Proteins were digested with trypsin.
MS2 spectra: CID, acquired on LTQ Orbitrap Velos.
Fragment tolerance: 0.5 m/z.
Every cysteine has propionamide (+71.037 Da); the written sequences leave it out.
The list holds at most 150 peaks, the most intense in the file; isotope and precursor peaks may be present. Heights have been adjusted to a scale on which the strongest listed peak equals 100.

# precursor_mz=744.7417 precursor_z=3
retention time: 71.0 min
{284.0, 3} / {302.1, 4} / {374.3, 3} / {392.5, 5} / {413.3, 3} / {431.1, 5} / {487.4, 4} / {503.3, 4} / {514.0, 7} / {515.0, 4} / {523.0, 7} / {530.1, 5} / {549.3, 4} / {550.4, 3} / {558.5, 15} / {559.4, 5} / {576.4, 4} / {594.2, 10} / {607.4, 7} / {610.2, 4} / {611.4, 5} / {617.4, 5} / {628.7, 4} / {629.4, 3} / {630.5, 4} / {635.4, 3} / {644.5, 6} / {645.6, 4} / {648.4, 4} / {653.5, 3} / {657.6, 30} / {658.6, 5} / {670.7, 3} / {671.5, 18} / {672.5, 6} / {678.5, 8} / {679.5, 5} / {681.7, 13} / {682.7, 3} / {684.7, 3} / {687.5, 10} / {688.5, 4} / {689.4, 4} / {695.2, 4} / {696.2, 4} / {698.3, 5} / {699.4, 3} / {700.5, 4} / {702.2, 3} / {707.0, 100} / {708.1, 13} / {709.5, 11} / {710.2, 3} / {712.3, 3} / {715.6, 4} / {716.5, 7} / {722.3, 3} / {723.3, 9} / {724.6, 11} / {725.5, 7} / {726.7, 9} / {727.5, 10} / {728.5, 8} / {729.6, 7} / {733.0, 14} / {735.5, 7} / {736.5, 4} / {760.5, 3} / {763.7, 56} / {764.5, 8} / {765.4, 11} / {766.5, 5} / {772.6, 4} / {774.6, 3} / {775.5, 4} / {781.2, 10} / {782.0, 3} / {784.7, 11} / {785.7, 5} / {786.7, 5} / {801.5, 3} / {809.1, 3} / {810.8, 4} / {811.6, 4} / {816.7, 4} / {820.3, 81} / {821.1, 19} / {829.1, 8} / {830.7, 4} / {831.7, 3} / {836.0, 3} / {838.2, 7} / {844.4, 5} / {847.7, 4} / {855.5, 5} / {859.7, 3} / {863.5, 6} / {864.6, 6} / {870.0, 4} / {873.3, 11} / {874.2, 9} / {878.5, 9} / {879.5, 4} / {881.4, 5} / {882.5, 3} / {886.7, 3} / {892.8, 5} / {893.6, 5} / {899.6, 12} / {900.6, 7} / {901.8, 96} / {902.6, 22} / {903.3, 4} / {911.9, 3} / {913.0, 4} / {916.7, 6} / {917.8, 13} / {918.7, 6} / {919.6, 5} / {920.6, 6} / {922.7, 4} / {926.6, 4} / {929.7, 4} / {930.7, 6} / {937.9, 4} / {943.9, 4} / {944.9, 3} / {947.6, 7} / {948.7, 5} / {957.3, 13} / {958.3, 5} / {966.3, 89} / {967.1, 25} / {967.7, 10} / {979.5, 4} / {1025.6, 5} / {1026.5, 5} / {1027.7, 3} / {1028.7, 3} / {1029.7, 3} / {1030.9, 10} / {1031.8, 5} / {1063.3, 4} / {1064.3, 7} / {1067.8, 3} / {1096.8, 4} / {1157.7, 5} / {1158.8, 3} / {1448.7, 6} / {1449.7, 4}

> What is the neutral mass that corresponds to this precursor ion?
With 1.00728 as the proton mass, (m/z − 1.00728) × 3 = 2231.203 Da.

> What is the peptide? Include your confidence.
DGEEYLIVREEDILAIVKK, probability 99%

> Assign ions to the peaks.
y_3 374.3, y_4 487.4, y_5 558.5, y_6 671.5, y_7 784.7, y_8 899.6, y_9 1028.7, y_10 1157.7, y_11^2 657.6, y_12^2 707.0, y_13^2 763.7, y_15^2 901.8, y_16^2 966.3, y_17^2 1030.9, y_17^3 687.5, b_3 302.1, b_4 431.1, b_5 594.2, b_12 1448.7, y_16-H2O^2 957.3, b_14-H2O^2 829.1, y_14^2 or b_7 820.3, y_5 13C 559.4, y_6 13C 672.5, y_7 13C 785.7, y_8 13C 900.6, y_10 13C 1158.8, b_12 13C 1449.7